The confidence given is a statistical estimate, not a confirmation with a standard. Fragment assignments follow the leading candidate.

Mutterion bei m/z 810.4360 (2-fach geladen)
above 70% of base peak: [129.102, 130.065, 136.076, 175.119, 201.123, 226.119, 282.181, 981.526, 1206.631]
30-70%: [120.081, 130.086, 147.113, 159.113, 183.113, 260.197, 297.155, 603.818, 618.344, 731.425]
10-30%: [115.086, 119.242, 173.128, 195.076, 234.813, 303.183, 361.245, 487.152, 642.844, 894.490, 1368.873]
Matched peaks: 147.113: y1 | 260.197: y2 | 361.245: y3 | 618.344: y5 | 731.425: y6 | 894.490: y7 | 981.526: y8 | 1206.631: y10 | 603.818: y10^2 | 201.123: b2 | 129.102: y1-H2O | 130.086: y1-NH3 | 183.113: b2-H2O | 282.181: b3-H2O | 173.128: a2 | 226.119: int. PQ | 136.076: immonium Y
Proposed peptide: ISVNPQSYIQETLK, 0.99
Modified residues: none; Mass error: +0.5 ppm; Share of listed intensity explained: 70%; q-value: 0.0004; Source protein: Coproporphyrinogen dehydrogenase HemZ (hemZ, A0A0B6ADV0); Location: 293-306; Protein's organism: Priestia megaterium; Residues the ladder does not order: I1-S2, V3-N4, P5-Q6, Q10-E11

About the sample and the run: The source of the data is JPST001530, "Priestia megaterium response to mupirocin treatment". Source organism: Priestia megaterium NBRC 15308 = ATCC 14581. Experimental condition: strain: NBRC 15308 (ATCC 14581). The protease here was trypsin. Note that the instrument was Q Exactive.